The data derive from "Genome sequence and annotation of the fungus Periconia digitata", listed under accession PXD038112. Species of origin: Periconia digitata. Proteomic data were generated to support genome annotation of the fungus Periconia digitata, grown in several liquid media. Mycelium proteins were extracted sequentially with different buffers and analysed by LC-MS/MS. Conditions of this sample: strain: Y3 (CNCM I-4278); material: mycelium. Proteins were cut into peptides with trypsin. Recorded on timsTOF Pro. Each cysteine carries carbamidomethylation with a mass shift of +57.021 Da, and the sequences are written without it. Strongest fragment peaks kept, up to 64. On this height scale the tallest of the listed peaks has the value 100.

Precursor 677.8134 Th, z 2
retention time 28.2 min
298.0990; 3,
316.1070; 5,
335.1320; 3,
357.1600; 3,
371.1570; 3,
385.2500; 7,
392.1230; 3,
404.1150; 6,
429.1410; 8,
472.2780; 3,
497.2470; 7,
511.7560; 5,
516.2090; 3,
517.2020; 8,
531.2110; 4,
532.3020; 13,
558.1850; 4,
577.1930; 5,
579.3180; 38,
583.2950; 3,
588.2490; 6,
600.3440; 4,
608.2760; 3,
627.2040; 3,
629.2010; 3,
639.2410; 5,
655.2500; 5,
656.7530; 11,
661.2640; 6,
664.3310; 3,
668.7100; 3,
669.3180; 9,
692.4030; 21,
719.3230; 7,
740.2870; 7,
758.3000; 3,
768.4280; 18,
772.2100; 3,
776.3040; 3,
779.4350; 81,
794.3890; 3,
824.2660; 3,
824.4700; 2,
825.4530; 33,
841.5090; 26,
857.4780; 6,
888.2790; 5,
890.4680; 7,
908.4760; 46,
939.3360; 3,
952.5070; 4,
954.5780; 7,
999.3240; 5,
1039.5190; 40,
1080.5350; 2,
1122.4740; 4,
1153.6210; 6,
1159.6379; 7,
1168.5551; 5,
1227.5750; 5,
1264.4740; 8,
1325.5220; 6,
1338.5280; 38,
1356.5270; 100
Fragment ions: b3-H2O at 298.0990; b4-H2O at 429.1410; b5-H2O at 558.1850; y4 at 579.3180; y5 at 692.4030; b7-H2O at 758.3000; b7 at 776.3040; y6 at 779.4350; y7-H2O at 890.4680; y7 at 908.4760; y8 at 1039.5190; y9 at 1168.5551
Top hit: EGEMESLYQIR
ID confidence: confident
Mods: none
Elemental formula: C57H91N15O21S
Calculated monoisotopic mass: 1353.6235 Da
Matched intensity: 37%
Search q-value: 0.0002
Protein match: Uncharacterized protein (PDIGIT_LOCUS9956, A0A9W4UJ00)
Protein positions: 176-186
Species: Periconia digitata
Stretches of unproven order: E1-G2, Y8-R11